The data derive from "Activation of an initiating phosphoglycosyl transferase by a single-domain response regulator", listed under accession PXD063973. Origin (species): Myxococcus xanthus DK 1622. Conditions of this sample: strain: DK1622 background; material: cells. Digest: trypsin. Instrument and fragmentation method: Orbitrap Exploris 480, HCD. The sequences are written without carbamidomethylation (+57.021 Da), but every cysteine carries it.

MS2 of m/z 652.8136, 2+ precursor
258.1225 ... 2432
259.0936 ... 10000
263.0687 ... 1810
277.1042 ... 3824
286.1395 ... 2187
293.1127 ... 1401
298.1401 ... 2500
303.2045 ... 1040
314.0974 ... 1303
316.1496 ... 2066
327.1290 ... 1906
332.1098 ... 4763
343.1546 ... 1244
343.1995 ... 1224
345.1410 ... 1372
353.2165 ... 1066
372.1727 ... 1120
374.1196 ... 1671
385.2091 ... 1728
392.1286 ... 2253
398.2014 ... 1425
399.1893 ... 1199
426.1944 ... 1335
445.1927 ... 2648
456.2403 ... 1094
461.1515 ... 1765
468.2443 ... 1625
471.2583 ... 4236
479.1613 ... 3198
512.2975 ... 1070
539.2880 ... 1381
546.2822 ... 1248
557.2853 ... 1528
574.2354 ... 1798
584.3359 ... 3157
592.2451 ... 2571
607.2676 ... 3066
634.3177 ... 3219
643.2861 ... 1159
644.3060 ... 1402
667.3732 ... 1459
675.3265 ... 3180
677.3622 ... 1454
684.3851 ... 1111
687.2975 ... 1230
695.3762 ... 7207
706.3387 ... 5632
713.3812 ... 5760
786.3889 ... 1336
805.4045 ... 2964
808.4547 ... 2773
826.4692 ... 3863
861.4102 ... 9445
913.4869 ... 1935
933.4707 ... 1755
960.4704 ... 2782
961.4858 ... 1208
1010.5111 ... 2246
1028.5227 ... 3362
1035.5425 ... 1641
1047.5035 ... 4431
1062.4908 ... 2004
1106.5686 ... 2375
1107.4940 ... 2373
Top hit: ELKDAGVLSDEE (very strong)
Elemental formula: C54H89N13O24
Monoisotopic mass: 1303.6143 Da
Mass error: -1.3 ppm
Explained intensity: 45%
Taxon: Myxococcus xanthus
Specificity: one end was not made by the enzyme
Order not fixed by the main ion series: E1-L2, K3-V7
Fragment assignments: 259.0936 -> y2-H2O, 277.1042 -> y2, 298.1401 -> internal LSD-H2O, 314.0974 -> internal SDE-H2O, 316.1496 -> internal LSD, 332.1098 -> internal SDE, 353.2165 -> b3-H2O, 374.1196 -> y3-H2O, 392.1286 -> y3, 445.1927 -> internal LSDE, 461.1515 -> y4-H2O, 468.2443 -> b4-H2O, 479.1613 -> y4, 574.2354 -> y5-H2O, 592.2451 -> y5, 644.3060 -> precursor-NH3++, 695.3762 -> b7-H2O, 713.3812 -> b7, 808.4547 -> b8-H2O, 826.4692 -> b8, 1010.5111 -> b10-H2O, 1028.5227 -> b10, 1062.4908 -> y10